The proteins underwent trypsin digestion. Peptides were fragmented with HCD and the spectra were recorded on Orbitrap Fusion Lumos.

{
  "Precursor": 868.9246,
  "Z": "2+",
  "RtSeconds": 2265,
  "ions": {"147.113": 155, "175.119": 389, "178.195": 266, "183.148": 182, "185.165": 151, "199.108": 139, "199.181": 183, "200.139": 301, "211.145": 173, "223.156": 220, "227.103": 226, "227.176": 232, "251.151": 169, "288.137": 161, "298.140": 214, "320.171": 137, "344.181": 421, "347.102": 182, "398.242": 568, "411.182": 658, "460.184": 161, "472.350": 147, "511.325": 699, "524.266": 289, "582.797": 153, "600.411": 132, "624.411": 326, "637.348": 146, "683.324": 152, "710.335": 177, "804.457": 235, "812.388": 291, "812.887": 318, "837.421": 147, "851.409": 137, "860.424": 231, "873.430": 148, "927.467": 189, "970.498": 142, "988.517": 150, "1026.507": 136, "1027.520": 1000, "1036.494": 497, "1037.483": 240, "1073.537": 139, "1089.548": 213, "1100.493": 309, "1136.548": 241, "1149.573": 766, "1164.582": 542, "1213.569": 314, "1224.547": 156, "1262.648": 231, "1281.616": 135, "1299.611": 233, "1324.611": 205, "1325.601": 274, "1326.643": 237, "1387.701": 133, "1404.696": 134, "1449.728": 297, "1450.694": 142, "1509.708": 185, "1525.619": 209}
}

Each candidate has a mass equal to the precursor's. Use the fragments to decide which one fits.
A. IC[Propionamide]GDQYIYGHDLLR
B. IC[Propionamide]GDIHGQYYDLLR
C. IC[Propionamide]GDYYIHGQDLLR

Option B. The b and y ion matches total 5 for A, 10 for B and 5 for C.

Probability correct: 0.90
Ion assignments: y1 +R (175.119) | y7 (970.498) | y8 +G (1027.520) | y9 +H (1164.582) | y9^2 (582.797) | y12 +GDI (1449.728) | y13^2 +C[Propionamide] (812.388) | b2 +IC[Propionamide] (288.137) | b4 +GD (460.184) | b6 +IH (710.335) | precursor-NH3^2 (860.424) | internal-C[Propionamide]GD (347.102) | y13^2+i (812.887)